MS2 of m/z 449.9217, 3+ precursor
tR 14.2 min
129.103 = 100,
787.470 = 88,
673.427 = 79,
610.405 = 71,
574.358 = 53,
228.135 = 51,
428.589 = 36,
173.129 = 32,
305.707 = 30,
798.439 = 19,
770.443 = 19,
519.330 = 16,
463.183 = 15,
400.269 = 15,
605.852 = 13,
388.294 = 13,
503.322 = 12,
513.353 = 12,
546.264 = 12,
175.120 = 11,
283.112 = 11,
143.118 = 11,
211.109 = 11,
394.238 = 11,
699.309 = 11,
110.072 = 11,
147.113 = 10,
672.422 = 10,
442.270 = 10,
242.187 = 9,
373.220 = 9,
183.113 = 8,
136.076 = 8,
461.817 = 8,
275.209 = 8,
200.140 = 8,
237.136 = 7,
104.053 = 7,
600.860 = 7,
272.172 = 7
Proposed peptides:
* M(+15.99)YDALKPIKPR - 0.99
PTMs: oxidation on M1
Formula: C61H102N16O16S
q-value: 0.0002
Source protein: Transcriptional regulator, GntR family (SAMN02745219_01077, A0A1M6E072)
Residues: 1-11
Fragment annotation: 175.120 y(1), 272.172 y(2), 400.269 y(3), 513.353 y(4), 610.405 y(5), 305.707 y(5)^2, 461.817 y(8)^2, 519.330 y(9)^2, 600.860 y(10)^2, 283.112 a(2), 428.589 prec-64^3, 104.053 imm M, 136.076 imm Y

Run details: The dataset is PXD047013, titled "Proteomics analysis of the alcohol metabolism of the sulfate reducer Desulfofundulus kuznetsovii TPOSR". The sample was taken from Desulfofundulus sp. TPOSR. Enzyme used for proteolysis: trypsin. Which instrument and fragmentation? Orbitrap Exploris 480 and HCD.